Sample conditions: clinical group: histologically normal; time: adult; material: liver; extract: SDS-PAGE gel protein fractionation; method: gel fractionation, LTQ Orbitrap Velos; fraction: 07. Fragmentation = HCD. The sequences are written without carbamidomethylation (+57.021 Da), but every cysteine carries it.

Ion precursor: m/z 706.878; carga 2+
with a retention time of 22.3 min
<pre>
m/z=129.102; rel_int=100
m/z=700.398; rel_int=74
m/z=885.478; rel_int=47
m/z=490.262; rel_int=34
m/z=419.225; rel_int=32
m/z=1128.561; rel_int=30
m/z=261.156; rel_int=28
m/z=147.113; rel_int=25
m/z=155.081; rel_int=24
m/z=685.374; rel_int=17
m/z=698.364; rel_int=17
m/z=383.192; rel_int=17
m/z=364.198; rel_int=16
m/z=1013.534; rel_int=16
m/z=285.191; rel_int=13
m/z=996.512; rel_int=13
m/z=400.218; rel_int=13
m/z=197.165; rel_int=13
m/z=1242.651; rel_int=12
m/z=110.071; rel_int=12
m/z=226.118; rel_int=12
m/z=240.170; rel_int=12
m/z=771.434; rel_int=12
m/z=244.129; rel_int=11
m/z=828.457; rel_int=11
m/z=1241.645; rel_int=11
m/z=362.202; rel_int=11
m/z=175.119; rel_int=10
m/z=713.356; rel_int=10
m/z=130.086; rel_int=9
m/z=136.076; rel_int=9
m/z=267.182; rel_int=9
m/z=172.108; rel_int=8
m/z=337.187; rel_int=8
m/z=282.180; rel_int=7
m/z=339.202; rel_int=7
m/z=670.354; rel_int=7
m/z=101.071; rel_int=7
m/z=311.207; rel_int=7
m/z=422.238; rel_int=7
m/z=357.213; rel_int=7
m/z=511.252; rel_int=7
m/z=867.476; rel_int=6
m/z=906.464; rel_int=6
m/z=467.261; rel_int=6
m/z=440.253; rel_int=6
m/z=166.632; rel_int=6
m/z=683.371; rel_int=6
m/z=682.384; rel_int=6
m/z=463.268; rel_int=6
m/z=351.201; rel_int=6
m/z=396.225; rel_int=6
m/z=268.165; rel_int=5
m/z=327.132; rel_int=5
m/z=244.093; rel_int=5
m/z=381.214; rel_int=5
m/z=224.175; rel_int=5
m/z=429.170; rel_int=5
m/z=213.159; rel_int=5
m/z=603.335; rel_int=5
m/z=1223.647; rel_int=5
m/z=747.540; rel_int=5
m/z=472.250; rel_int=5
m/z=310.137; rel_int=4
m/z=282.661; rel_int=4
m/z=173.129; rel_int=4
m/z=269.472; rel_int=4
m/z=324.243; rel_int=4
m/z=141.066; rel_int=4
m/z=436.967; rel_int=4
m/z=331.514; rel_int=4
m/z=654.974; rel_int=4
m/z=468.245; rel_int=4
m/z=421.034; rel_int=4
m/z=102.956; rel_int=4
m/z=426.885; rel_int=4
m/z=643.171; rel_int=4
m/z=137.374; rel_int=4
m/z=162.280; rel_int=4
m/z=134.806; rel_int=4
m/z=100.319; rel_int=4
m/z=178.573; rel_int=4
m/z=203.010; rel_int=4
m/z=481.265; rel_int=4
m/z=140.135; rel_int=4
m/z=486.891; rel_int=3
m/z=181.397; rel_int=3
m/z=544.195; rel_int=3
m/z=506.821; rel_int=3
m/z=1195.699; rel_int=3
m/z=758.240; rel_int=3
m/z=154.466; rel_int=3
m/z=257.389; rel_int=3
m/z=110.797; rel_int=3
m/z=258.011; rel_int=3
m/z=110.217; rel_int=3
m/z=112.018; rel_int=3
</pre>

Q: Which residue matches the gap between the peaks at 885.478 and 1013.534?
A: The step is 128.056; glutamine (Q) has residue mass 128.059 and matches it.

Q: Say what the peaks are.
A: {"147.11": "y1", "261.16": "y2", "362.20": "y3", "419.23": "y4", "490.26": "y5", "700.40": "y7", "771.43": "y8", "828.46": "y9", "885.48": "y10", "1013.53": "y11", "1128.56": "y12", "1241.65": "y13", "172.11": "b1", "285.19": "b2", "400.22": "b3", "713.36": "b7", "129.10": "y1-H2O", "130.09": "y1-NH3", "244.13": "y2-NH3", "472.25": "y5-H2O", "682.38": "y7-H2O", "683.37": "y7-NH3", "996.51": "y11-NH3", "1223.65": "y13-H2O", "267.18": "b2-H2O", "268.17": "b2-NH3", "383.19": "b3-NH3", "511.25": "b4-NH3", "906.46": "b9-NH3", "698.36": "prec-NH3++", "226.12": "internal-GAP", "244.09": "internal-DQ", "282.18": "internal-APL", "339.20": "internal-GAPL", "440.25": "internal-PLAGT", "101.07": "Q immonium", "1242.65": "y13 13C"}

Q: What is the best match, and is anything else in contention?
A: [Carbamyl]-KLDQGGAPLAGTNK (99%)

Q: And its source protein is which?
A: Fructose-bisphosphate aldolase B (ALDOB, P05062), residues 108 to 121.